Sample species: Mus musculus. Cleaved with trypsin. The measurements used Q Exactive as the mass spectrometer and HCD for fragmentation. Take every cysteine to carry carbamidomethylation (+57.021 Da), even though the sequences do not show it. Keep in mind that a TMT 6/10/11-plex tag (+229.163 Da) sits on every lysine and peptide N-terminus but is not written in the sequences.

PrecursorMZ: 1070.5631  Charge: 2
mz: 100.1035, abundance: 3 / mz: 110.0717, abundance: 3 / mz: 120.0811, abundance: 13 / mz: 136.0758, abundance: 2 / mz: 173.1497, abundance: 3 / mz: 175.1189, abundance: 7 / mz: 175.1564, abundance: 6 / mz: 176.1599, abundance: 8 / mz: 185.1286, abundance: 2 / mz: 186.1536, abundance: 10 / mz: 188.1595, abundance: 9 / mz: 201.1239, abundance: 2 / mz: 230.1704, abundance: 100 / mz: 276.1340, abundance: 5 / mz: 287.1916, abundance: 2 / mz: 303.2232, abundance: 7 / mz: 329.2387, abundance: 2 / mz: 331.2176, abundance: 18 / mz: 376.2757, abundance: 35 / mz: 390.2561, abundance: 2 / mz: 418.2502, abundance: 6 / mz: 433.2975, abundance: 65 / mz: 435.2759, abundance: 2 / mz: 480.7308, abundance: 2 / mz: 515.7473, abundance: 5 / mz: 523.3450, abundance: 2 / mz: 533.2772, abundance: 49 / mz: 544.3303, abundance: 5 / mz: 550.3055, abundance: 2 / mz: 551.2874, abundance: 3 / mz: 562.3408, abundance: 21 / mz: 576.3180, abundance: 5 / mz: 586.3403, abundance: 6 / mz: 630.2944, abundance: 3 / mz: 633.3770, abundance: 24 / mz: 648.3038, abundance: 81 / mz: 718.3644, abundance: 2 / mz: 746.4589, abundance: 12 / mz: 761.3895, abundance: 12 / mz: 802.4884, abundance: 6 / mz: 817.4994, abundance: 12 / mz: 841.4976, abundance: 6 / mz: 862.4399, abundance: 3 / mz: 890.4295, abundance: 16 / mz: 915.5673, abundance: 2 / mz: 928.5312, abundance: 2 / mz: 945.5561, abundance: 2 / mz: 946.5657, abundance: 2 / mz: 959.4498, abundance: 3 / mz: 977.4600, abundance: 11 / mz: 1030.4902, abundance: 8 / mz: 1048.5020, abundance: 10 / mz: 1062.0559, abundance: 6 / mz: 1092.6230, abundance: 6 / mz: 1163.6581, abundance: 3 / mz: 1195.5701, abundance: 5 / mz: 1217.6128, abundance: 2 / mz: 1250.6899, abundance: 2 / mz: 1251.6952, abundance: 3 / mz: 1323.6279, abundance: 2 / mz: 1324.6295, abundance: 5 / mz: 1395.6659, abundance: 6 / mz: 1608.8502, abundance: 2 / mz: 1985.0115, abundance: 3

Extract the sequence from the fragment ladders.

The neutral mass is 2139.112 Da for the 2+ precursor at m/z 1070.5631.

The y ions, taken from the C-terminus, build up from water plus a proton (19.018):
y1 376.2757: +357.2579 = K(+229.16)
y2 433.2975: +57.0218 = G
y3 562.3408: +129.0433 = E
y4 633.3770: +71.0362 = A
y5 746.4589: +113.0819 = L/I
y6 817.4994: +71.0405 = A
y7 945.5561: +128.0567 = Q
y8 1092.6230: +147.0669 = F
y9 1163.6581: +71.0351 = A
y10 1250.6899: +87.0318 = S
Intact peptide (MH+) less the final y ion: 889.43 = an unresolved gap

b ions, from the N-terminus, starting at a proton (1.007):
b1 331.2176: +330.2103 = T with the terminal +229.16
b2 418.2502: +87.0326 = S
b3 533.2772: +115.0270 = D
b4 648.3038: +115.0266 = D
b5 761.3895: +113.0857 = L/I
b6 890.4295: +129.0400 = E
b7 977.4600: +87.0305 = S
b8 1048.5020: +71.0420 = A
b9 1195.5701: +147.0681 = F
b10 1323.6279: +128.0578 = Q

Assigned peptide TSDDIESAFQALAEGK, theoretical mass 2139.110 Da. The mass differences alone cannot distinguish L from I.

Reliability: confident
Explained peaks: y1+ at 376.2757; y2+ at 433.2975; y3+ at 562.3408; y4+ at 633.3770; y5+ at 746.4589; y6+ at 817.4994; y7+ at 945.5561; y8+ at 1092.6230; y9+ at 1163.6581; y10+ at 1250.6899; b1+ at 331.2176; b2+ at 418.2502; b3+ at 533.2772; b4+ at 648.3038; b5+ at 761.3895; b6+ at 890.4295; b7+ at 977.4600; b8+ at 1048.5020; b9+ at 1195.5701; b10+ at 1323.6279; y3-H2O+ at 544.3303; y7-NH3+ at 928.5312; b4-H2O+ at 630.2944; b7-H2O+ at 959.4498; b8-H2O+ at 1030.4902; a1+ at 303.2232; a2+ at 390.2561; a6+ at 862.4399; precursor-NH3++ at 1062.0559; int AL at 185.1286; int FQ at 276.1340; F immonium at 120.0811; intact tag at 230.1704; y7+ 13C at 946.5657; y10+ 13C at 1251.6952